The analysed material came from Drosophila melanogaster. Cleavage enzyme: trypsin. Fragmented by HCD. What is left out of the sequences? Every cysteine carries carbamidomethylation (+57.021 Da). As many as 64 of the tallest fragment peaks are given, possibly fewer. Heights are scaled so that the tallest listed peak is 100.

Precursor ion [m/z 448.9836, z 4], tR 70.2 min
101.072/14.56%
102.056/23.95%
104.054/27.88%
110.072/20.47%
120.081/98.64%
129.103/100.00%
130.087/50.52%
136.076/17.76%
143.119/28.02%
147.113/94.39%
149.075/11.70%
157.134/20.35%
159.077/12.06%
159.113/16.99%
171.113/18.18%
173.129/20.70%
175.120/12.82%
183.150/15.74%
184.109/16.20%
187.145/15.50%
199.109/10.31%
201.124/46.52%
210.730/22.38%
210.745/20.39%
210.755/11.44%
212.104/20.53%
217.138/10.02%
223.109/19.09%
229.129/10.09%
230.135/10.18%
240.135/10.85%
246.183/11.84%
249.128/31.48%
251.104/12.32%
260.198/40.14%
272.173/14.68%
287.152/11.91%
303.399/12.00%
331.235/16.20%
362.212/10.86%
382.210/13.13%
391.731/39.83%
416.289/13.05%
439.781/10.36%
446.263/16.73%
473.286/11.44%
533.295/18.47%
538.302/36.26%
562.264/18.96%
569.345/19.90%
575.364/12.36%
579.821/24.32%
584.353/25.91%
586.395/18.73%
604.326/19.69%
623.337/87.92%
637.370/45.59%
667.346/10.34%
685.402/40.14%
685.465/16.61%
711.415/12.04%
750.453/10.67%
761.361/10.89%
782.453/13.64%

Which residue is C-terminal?
It is lysine (K).

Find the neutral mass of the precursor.
Take the m/z, subtract 1.00728, multiply what remains by 4, and you get 1791.905 Da.

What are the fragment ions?
y1	147.11
y2	260.20
y3	331.24
y4	446.26
y5	533.30
b4	562.26
b6	761.36
y1-H2O	129.10
y1-NH3	130.09
b2-NH3	287.15
immonium Q	101.07
immonium E	102.06
immonium F	120.08

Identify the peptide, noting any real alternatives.
FREEAQKLEESDALK [99%]

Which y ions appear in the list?
y1, y2, y3, y4 and y5.

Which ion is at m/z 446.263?
The ion observed at m/z 446.263 is y4. It represents the last 4 residues (DALK), charge 1+.